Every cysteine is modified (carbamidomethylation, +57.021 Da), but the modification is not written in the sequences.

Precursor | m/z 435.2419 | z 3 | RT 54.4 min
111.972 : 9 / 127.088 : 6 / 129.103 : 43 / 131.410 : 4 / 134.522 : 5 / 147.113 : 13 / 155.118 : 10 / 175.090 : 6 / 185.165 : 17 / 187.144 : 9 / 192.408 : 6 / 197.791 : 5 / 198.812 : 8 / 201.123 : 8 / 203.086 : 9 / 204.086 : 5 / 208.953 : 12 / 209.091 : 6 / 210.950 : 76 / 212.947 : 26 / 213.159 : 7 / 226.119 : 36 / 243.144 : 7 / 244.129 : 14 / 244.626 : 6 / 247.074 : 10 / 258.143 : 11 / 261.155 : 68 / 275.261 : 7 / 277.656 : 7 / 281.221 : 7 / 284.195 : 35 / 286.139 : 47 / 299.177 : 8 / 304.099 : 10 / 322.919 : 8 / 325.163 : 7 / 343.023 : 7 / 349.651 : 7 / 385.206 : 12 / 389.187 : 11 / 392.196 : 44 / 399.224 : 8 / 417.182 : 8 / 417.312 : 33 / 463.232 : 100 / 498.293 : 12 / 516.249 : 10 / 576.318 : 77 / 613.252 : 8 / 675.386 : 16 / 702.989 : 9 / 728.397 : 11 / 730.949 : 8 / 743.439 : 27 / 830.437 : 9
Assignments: y1 (147.113); y2 (261.155); y3 (392.196); y4 (463.232); y5 (576.318); y6 (675.386); b5 (516.249); b7 (728.397); y1-H2O (129.103); y2-H2O (243.144); y2-NH3 (244.129); internal GLL (284.195); internal DGL (286.139); internal MDG (304.099); internal DGLL (399.224); internal MDGL (417.182)
Likeliest peptide: VMDGLLVIAMNK (confidence 99%)
Mods: none
Calculated mass: 1302.7040 Da
Precursor error: -0.1 ppm
Explained intensity: 51%
Bond coverage: 7 of 11
Protein match: Exosome complex component RRP45 (EXOSC9, Q06265)
Protein positions: 216-227
Protein's organism: Homo sapiens
Order taken from the database: V1-L5

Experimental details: Organism of origin: Homo sapiens. Digestion protease: trypsin. Fragmentation was done with HCD.